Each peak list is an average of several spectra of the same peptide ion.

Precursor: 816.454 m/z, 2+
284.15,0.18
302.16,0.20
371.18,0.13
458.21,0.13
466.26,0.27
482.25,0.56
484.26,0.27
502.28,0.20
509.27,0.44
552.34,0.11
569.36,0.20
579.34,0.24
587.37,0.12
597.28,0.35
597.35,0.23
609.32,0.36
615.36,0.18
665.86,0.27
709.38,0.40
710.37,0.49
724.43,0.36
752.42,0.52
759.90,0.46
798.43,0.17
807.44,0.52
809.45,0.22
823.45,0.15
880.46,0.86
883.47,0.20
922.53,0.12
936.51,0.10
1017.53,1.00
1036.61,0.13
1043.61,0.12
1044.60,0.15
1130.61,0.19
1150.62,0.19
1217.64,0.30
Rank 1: LTSLSLHGLLDYTAK
Estimated confidence: 99%
Not ruled out: -
PTMs: none; Residues whose order the peaks leave open: Y12-K15
Peaks accounted for: 284.15 [b3-H2O]; 302.16 [b3]; 482.25 [y4]; 484.26 [b5-H2O]; 502.28 [b5]; 509.27 [y9++]; 587.37 [a6]; 597.28 [y5]; 597.35 [b6-H2O]; 609.32 [y11++]; 615.36 [b6]; 665.86 [y12++]; 709.38 [y13++]; 710.37 [y6]; 724.43 [a7]; 752.42 [b7]; 759.90 [y14++]; 807.44 [p-H2O++]; 809.45 [b8]; 823.45 [y7]; 880.46 [y8]; 922.53 [b9]; 1017.53 [y9]; 1130.61 [y10]; 1150.62 [b11]; 1217.64 [y11]

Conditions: Sampled organism(s): Zea mays. Fragmented by CID.